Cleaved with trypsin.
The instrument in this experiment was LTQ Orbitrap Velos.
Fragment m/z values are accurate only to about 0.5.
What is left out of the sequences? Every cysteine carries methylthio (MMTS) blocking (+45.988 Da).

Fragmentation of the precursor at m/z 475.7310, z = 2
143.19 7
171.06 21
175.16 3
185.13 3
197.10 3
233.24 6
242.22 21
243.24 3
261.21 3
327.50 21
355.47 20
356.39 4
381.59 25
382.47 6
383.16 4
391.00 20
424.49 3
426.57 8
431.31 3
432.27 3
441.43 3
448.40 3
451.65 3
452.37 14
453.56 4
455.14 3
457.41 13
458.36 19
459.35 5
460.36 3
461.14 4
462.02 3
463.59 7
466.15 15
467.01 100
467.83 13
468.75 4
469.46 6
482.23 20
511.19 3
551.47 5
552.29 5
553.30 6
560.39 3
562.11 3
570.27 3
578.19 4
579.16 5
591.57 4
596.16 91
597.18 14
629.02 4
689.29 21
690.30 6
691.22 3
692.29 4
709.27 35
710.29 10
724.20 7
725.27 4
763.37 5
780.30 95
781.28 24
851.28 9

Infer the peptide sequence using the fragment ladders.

Precursor m/z 475.7310, charge 2+, neutral mass 949.447 Da.

Beginning at water plus a proton (19.018), read the y ions from the C-terminus:
y1 175.16: +156.14 = R
y 482.23: +307.07 = an open gap
y 596.16: +113.93 = N
y 709.27: +113.11 = L/I
y 780.30: +71.03 = A
y 851.28: +70.98 = A
Beyond the last y ion, up to the whole peptide (MH+): 99.17 = V

b series | from N-terminus | start H+ (1.007):
b2 171.06: +170.05 = maybe A + V, or G + L/I; order not shown
b3 242.22: +71.16 = A
b 570.27: +328.05 = an open gap
Taking water and the last b ion from MH+ leaves 362.17 = an open gap

Between the cleavages of b 570.27 and y 482.23, by the precursor mass: 101.04 = T
Between the cleavages of b 570.27 and y 175.16, by the precursor mass: 206.03 = maybe C(+45.99) + G; order not shown

That gives VAALNT{206.03}R; these steps do not settle the rest. Each L may be isoleucine.

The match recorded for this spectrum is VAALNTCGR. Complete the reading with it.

206.03: C(mmts)G, 206.018 by calculation
Calculated mass 949.447 Da; observed 949.447 Da.

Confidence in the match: 0.99
Matched peaks:
y1: 175.16
y4: 482.23
y5: 596.16
y6: 709.27
y7: 780.30
y7^2: 391.00
y8: 851.28
y8^2: 426.57
b2: 171.06
b3: 242.22
b6: 570.27
y5-18: 578.19
y5-17: 579.16
y6-17: 692.29
y7-17: 763.37
b6-17: 553.30
a2: 143.19
y6^2 or b4: 355.47
precursor-18^2: 467.01
y5+i: 597.18
y6+i: 710.29
y7+i: 781.28